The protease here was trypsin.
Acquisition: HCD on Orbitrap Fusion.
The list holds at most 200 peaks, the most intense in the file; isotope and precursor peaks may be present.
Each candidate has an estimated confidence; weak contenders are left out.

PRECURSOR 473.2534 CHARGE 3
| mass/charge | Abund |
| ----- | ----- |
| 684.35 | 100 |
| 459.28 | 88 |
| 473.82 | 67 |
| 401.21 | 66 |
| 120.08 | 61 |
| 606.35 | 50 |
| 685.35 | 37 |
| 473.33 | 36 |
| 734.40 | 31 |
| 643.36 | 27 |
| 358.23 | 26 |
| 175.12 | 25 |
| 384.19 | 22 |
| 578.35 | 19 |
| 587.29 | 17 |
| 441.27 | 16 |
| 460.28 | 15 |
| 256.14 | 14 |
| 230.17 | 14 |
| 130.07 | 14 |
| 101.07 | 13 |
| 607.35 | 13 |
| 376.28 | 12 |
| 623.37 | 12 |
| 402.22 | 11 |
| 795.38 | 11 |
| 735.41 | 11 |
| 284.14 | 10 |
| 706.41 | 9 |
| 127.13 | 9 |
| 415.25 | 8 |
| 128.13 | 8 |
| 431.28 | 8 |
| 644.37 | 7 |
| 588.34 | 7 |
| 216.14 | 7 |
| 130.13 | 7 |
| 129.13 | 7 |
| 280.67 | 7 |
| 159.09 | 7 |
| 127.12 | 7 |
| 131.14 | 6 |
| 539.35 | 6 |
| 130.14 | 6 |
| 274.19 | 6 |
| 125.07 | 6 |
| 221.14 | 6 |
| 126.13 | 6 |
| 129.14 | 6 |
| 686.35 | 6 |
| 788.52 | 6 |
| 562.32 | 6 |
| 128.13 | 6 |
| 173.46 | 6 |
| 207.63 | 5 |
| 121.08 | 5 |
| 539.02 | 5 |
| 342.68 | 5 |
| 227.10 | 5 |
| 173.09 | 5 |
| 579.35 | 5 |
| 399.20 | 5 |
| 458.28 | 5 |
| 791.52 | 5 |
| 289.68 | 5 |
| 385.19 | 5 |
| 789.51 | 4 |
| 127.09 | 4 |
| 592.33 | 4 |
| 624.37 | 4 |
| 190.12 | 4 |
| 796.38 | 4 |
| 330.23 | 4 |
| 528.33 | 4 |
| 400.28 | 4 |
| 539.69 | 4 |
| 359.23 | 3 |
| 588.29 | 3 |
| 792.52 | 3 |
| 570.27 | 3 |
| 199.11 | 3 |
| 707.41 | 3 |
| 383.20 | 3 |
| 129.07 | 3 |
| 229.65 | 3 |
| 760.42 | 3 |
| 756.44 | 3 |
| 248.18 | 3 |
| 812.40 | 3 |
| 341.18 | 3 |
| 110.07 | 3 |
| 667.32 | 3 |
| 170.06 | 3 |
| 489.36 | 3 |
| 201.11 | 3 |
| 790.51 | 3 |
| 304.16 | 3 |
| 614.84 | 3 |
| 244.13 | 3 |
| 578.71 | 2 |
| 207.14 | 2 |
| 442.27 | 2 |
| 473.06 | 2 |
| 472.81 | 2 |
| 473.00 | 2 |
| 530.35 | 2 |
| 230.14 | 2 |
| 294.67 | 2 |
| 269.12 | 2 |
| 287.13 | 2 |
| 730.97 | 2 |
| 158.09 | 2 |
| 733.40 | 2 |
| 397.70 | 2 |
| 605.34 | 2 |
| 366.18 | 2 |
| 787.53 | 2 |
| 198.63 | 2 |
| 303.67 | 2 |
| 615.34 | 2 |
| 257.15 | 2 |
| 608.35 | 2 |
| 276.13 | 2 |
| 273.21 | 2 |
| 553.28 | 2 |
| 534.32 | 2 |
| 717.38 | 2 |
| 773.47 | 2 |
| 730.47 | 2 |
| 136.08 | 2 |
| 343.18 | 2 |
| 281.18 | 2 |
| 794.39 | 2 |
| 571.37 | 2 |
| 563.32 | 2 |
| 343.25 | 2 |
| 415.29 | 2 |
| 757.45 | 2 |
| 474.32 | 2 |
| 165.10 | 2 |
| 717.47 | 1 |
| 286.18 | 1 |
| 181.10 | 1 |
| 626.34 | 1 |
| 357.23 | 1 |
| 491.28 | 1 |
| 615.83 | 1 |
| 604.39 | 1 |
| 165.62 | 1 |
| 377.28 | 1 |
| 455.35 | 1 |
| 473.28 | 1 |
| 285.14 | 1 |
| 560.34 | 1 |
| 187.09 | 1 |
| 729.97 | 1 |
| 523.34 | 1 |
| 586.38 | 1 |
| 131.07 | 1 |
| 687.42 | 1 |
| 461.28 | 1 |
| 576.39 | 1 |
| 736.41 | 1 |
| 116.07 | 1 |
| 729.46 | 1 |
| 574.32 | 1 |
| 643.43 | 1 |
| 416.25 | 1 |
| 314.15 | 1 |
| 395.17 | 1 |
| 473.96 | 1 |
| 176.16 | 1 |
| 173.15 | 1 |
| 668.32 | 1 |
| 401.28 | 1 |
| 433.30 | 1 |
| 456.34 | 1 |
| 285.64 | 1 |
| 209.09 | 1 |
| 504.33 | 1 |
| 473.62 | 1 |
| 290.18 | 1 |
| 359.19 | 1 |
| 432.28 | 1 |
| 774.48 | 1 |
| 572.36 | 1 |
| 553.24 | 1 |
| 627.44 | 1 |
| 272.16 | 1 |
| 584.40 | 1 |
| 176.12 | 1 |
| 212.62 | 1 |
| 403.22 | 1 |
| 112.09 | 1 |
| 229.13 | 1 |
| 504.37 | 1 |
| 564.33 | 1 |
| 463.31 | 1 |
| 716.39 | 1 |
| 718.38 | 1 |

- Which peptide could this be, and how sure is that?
  - [TMT6plex]-QTFQPWPER | very high

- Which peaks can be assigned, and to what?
  101.07 imm(Q); 112.09 imm(R-NH3); 120.08 imm(F); 121.08 imm(F) 13C; 126.13 reporter ion; 127.12 reporter ion; 127.13 reporter ion; 128.13 reporter ion; 128.13 reporter ion; 129.13 reporter ion; 129.14 reporter ion; 130.13 reporter ion; 130.14 reporter ion; 131.14 reporter ion; 158.09 y1-NH3; 159.09 imm(W); 175.12 y1; 176.12 y1 13C; 199.11 int PE-CO; 201.11 y3 2+; 209.09 int PE-H2O; 227.10 int PE; 230.17 tag ion; 256.14 int PW-CO; 257.15 int PW-CO 13C; 276.13 int FQ; 284.14 int PW; 285.14 int PW 13C; 285.64 y4-NH3 2+; 287.13 y2-NH3; 304.16 y2; 330.23 a1; 342.68 y5 2+; 343.18 y5 2+ 13C; 358.23 b1; 359.23 b1 13C; 383.20 y3-H2O; 384.19 y3-NH3; 385.19 y3-NH3 13C; 397.70 y6-H2O 2+; 401.21 y3; 402.22 y3 13C; 403.22 y3 13C2; 431.28 a2; 432.28 a2 13C; 441.27 b2-H2O; 459.28 b2; 460.28 b2 13C; 461.28 b2 13C2; 570.27 y4-NH3; 578.35 a3; 579.35 a3 13C; 587.29 y4; 588.29 y4 13C; 588.34 b3-H2O; 606.35 b3; 607.35 b3 13C; 608.35 b3 13C2; 667.32 y5-NH3; 668.32 y5-NH3 13C; 684.35 y5; 685.35 y5 13C; 686.35 y5 13C2; 706.41 a4; 707.41 a4 13C; 716.39 b4-H2O; 717.38 b4-NH3; 718.38 b4-NH3 13C; 734.40 b4; 735.41 b4 13C; 736.41 b4 13C2; 794.39 y6-H2O; 795.38 y6-NH3; 796.38 y6-NH3 13C; 812.40 y6

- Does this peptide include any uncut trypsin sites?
  Count: 0.

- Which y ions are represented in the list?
  y1, y2, y3, y4, y5 and y6.

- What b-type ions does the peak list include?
  b1, b2, b3 and b4.

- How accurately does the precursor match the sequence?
  Theoretical m/z = 473.2524, thus error = +2.2 ppm.